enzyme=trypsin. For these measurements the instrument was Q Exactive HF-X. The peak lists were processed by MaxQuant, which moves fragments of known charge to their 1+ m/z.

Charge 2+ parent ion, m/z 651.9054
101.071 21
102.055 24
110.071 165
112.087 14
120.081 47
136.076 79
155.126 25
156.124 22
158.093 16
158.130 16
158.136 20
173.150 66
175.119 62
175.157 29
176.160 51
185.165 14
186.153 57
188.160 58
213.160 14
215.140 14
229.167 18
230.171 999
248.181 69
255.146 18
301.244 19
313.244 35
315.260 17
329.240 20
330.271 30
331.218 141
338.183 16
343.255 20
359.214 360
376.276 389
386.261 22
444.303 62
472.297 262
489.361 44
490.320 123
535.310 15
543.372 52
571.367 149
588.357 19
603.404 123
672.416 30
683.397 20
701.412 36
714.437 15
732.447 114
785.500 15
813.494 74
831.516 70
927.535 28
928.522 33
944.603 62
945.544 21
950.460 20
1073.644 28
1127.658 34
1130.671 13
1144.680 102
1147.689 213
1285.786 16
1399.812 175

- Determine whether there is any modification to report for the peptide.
  Yes, as follows: a TMT 6/10/11-plex tag on the N-terminus and a TMT 6/10/11-plex tag on K7.

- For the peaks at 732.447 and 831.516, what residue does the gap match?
  Measured gap 99.069 versus residue mass 99.068: a match to valine (V).

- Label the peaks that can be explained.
  102.06 (imm. E), 185.17 (internal-LV-CO), 213.16 (internal-LV), 230.17 (intact tag), 331.22 (a1), 359.21 (b1), 376.28 (y1), 444.30 (a2), 472.30 (b2), 490.32 (y2), 543.37 (a3), 571.37 (b3), 603.40 (y3), 714.44 (y4-H2O), 732.45 (y4), 785.50 (a5), 813.49 (b5), 831.52 (y5), 927.54 (b6), 944.60 (y6)

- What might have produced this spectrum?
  {"[+229.1629]-ELVELNK[+229.1629]": "99%"}

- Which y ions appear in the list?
  y1, y2, y3, y4, y5 and y6.

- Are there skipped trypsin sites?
  No, none.